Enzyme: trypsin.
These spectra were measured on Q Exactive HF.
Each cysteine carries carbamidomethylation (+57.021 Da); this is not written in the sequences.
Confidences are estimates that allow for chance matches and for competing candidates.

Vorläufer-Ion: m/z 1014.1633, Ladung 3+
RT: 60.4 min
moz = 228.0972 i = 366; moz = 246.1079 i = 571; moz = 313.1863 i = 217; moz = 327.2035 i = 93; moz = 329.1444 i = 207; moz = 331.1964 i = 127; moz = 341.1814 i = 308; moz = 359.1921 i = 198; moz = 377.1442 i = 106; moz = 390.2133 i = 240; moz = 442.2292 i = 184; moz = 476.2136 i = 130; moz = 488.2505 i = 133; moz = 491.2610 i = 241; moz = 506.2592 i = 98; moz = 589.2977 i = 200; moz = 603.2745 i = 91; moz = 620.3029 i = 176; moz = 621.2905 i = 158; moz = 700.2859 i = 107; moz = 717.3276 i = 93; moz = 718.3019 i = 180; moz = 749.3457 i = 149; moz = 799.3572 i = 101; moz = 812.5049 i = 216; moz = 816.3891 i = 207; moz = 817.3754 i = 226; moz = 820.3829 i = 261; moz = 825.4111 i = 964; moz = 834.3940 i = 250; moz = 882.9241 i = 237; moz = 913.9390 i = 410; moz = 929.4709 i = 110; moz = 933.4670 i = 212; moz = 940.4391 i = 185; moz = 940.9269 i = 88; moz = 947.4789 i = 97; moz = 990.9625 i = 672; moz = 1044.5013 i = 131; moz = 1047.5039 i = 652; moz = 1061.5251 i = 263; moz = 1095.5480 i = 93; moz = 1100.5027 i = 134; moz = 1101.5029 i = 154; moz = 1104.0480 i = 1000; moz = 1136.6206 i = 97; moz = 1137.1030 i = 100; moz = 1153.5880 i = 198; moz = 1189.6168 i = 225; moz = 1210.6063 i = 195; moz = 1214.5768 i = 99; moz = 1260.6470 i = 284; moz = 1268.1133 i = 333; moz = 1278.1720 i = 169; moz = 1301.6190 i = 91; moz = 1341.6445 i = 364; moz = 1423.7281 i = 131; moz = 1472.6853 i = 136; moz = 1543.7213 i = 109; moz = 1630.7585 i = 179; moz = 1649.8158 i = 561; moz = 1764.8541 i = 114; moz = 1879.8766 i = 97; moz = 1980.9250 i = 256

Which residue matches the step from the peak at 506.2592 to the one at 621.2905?
A difference of 115.0313 is observed; it matches aspartate (D), residue mass 115.0269.

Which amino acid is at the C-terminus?
Lysine, i.e. K.

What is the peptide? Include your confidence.
SGTLFDNVLITDDPEYAKQLAEETWGK, very strong

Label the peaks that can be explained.
b3-H2O+ = 228.10, b3+ = 246.11, internal QLA = 313.19, internal NVL = 327.20, internal DNV = 329.14, a4+ = 331.20, b4-H2O+ = 341.18, b4+ = 359.19, internal FDN = 377.14, y3+ = 390.21, internal DNVL = 442.23, internal FDNV = 476.21, b5-H2O+ = 488.25, y4+ = 491.26, b5+ = 506.26, internal PEYAK = 589.30, b6-H2O+ = 603.27, y5+ = 620.30, b6+ = 621.29, b7-NH3+ = 718.30, y6+ = 749.35, b8-H2O+ = 816.39, b8-NH3+ = 817.38, y7+ = 820.38, y14++ = 825.41, b8+ = 834.39, y15++ = 882.92, b9-H2O+ = 929.47, y8+ = 933.47, y16++ = 940.44, b9+ = 947.48, y17++ = 990.96, y9-NH3+ = 1044.50, y18++ = 1047.50, y9+ = 1061.53, y19++ = 1104.05, y20++ = 1153.59, y10+ = 1189.62, y21++ = 1210.61, y11+ = 1260.65, y22++ = 1268.11, y23++ = 1341.64, y12+ = 1423.73, y14+ = 1649.82, y15+ = 1764.85, y16+ = 1879.88, y17+ = 1980.93

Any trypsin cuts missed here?
1 missed: after K18.

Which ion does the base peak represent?
That's y19++ at m/z 1104.0480, in other words the last 19 residues (LITDDPEYAKQLAEETWGK), charge 2+.